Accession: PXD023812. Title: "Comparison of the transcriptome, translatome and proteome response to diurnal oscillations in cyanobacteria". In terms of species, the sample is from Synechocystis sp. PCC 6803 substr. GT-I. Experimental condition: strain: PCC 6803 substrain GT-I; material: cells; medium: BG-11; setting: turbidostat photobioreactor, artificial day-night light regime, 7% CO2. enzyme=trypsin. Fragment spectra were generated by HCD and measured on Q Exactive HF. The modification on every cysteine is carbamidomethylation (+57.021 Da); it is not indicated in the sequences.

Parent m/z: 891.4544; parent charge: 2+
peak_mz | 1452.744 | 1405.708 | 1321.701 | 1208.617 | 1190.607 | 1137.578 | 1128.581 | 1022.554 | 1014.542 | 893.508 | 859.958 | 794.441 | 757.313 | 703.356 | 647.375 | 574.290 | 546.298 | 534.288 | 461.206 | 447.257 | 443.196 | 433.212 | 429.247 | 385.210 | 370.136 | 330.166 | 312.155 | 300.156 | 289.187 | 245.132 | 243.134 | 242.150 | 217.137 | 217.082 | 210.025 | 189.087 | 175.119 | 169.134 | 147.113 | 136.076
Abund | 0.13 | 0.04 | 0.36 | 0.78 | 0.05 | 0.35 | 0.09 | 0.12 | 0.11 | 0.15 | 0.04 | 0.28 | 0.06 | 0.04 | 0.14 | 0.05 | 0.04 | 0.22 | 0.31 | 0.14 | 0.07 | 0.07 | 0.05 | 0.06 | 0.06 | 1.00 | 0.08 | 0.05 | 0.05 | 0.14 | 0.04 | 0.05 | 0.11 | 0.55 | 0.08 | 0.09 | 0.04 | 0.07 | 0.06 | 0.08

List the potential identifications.
SELMIADEVFLSGTAAK [99%]

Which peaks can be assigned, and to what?
- 330.166: b3
- 1208.617: y12
- 217.082: b2
- 1321.701: y13
- 1137.578: y11
- 461.206: b4
- 794.441: y8
- 534.288: y6
- 893.508: y9
- 447.257: y5
- 245.132: int LM
- 647.375: y7
- 1452.744: y14
- 1022.554: y10
- 217.137: int LM-CO
- 189.087: a2
- 312.155: b3-H2O
- 443.196: b4-H2O
- 433.212: a4
- 147.113: y1
- 429.247: y5-H2O
- 574.290: b5
- 1190.607: y12-H2O
- 300.156: int IAD
- 289.187: y3
- 546.298: a5
- 243.134: int EL

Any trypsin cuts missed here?
No missed cleavages.

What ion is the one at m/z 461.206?
m/z 461.206 is labelled b4, which refers to the first 4 residues (SELM), charge 1+.

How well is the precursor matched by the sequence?
Theoretical m/z 891.4531; mass error +1.4 ppm.